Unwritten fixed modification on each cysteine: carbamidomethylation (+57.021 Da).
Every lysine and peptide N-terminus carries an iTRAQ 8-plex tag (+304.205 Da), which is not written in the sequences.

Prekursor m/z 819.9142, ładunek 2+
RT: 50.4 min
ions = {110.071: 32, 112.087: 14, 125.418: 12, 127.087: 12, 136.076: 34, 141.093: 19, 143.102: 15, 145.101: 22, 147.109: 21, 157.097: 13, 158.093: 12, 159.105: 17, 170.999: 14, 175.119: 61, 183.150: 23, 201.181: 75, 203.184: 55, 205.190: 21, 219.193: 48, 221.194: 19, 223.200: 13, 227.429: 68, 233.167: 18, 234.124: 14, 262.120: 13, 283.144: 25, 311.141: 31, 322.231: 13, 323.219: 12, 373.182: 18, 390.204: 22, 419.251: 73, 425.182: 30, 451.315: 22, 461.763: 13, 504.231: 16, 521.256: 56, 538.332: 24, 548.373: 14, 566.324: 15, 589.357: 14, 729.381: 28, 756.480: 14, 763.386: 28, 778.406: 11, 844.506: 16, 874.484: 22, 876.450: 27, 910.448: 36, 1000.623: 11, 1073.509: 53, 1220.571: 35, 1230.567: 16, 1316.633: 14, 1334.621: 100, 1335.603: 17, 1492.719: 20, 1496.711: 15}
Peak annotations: 175.119 -> y1+ +R, 390.204 -> y3+ +NT, 521.256 -> y4+ +M, 763.386 -> y6+ +LE, 910.448 -> y7+ +F, 1073.509 -> y8+ +Y, 1220.571 -> y9+ +F, 419.251 -> b1+ +N, 566.324 -> b2+ +F, 729.381 -> b3+ +Y, 876.450 -> b4+ +F, 158.093 -> y1-NH3+, 373.182 -> y3-NH3+, 504.231 -> y4-NH3+, 538.332 -> a2+, 112.087 -> imm R-NH3, 136.076 -> imm Y
Peptide: NFYFLEMNTR
Reliability: 0.99
Competing matches: none found
Modified residues: only the fixed ones
Chemical formula: C68[13C]7H111N18[15N]O20S
Calculated mass: 1637.8179 Da
Error: -2.5 ppm
Bonds covered: 7 of 9
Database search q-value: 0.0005
Precursor neutral mass: 1637.814 Da
Residues whose order the peaks leave open: L5-E6, N8-T9

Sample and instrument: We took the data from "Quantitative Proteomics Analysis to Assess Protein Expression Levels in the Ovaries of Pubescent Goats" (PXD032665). The biological material was derived from Capra hircus. Conditions of this sample: strain: Anhui white goat; material: ovary; itraq mix: prepubertal and pubertal ovaries. The protein sample was treated with trypsin for digestion. Note that the instrument was Q Exactive HF.